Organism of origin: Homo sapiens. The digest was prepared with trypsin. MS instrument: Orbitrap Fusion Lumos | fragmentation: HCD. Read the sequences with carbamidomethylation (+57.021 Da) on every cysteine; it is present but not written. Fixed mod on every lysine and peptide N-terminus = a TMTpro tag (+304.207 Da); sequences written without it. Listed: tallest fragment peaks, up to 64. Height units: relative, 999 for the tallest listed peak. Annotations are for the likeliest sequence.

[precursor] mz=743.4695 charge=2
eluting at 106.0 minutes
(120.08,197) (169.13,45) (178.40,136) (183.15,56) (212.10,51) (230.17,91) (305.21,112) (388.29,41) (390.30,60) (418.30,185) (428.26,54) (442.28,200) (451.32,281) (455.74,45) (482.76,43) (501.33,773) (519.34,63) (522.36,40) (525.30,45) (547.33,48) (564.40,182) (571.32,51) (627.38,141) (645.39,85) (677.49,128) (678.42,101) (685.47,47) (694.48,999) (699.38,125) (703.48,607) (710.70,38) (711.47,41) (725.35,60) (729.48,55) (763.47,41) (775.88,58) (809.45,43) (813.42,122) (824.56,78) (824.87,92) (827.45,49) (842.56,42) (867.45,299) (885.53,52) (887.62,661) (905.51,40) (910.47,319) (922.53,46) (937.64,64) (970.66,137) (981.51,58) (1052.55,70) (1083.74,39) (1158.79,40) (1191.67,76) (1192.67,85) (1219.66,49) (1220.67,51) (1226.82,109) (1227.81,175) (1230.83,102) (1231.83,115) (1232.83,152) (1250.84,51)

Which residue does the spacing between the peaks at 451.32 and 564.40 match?
Measured gap 113.08 versus residue mass 113.08: a match to leucine or isoleucine (L/I).

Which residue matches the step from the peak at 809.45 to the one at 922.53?
They sit 113.08 apart, and that matches leucine or isoleucine (L/I) (residue mass 113.08).

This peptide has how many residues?
It has 7 residues.

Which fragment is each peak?
y1 (451.32) | y2 (564.40) | y3 (677.49) | y5 (887.62) | b1 (418.30) | b4 (809.45) | b5 (922.53) | y6-H3PO4 (970.66) | b2-H3PO4 (501.33) | b4-H3PO4 (711.47) | b5-H3PO4 (824.56) | b6-H3PO4 (937.64) | a1 (390.30) | a2 (571.32) | precursor-H3PO4++ (694.48) | tag ion (305.21)

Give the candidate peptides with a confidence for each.
LT[+79.9663]PLILK, very likely, 85%